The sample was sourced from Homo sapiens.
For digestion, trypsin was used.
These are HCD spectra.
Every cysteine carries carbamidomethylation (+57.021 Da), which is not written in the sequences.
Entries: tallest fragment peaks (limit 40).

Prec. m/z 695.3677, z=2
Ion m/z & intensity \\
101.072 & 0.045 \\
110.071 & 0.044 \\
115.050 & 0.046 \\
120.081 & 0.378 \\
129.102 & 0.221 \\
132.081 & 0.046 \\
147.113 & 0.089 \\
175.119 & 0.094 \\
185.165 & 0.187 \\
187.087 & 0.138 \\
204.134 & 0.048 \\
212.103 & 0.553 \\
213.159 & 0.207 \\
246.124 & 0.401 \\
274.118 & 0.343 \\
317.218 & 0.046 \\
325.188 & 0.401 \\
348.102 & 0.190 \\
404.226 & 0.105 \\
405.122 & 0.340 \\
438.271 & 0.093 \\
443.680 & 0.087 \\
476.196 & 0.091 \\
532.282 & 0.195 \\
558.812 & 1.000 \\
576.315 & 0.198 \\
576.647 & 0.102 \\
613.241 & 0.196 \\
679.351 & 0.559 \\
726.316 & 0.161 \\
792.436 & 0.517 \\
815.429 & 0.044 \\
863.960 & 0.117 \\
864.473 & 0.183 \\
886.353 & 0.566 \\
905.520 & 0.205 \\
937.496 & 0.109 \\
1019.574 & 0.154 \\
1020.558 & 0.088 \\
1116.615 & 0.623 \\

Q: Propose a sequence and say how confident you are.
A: SWPNILFQASAR
Confidence: very high

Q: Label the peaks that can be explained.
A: y1 175.119 | y4 404.226 | y5 532.282 | y6 679.351 | y7 792.436 | y8 905.520 | y10 1116.615 | y10^2 558.812 | b2 274.118 | a2 246.124 | internal PN 212.103 | internal PNI 325.188 | internal PNIL 438.271 | Imm-Q 101.072 | Imm-F 120.081

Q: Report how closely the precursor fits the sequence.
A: The calculated m/z comes out at 695.3673, for an error of +0.5 ppm.

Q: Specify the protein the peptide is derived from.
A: Zinc finger homeobox protein 4 (ZFHX4, Q86UP3), residues 3476 to 3487.